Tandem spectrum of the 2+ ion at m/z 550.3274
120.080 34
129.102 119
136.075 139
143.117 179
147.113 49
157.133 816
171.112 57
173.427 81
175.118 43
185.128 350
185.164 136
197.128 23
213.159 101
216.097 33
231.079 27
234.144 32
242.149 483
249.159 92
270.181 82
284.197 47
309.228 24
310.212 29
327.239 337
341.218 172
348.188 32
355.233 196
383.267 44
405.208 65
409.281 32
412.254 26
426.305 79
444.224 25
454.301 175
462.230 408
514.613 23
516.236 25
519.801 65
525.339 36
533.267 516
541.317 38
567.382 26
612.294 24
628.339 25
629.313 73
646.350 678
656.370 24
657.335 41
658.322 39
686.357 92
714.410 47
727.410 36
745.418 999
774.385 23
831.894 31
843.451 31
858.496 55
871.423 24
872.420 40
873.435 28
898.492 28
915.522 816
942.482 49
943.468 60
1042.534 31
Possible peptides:
1. AIGIVLAGGNSK, very high, 99%
Modified residues: none
Monoisotopic mass: 1098.6397 Da
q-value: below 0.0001
Residues the ladder does not order: A1-I2
Peaks accounted for: y1-H2O (129.102) | internal-IG-CO (143.117) | y1 (147.113) | a2 (157.133) | internal-IG (171.112) | b2 (185.128) | internal-IV-CO (185.164) | internal-IV (213.159) | y2 (234.144) | b3 (242.149) | internal-GIV (270.181) | internal-IGI (284.197) | a4 (327.239) | internal-VLAG (341.218) | y3 (348.188) | b4 (355.233) | internal-IGIV (383.267) | y4 (405.208) | a5 (426.305) | b5 (454.301) | y5 (462.230) | y6-NH3 (516.236) | y6 (533.267) | p-H2O++ (541.317) | b6 (567.382) | y7-H2O (628.339) | y7 (646.350) | y8-H2O (727.410) | y8 (745.418) | y9 (858.496) | y10-NH3 (898.492) | y10 (915.522)

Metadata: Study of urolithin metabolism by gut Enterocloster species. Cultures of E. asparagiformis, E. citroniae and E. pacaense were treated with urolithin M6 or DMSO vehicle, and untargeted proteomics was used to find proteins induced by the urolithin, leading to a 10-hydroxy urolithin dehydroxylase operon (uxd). Experimental condition: material: cell lysate; treatment: vehicle (DMSO); time: 4 h. For digestion, trypsin was used. Instrument of acquisition: Orbitrap Fusion.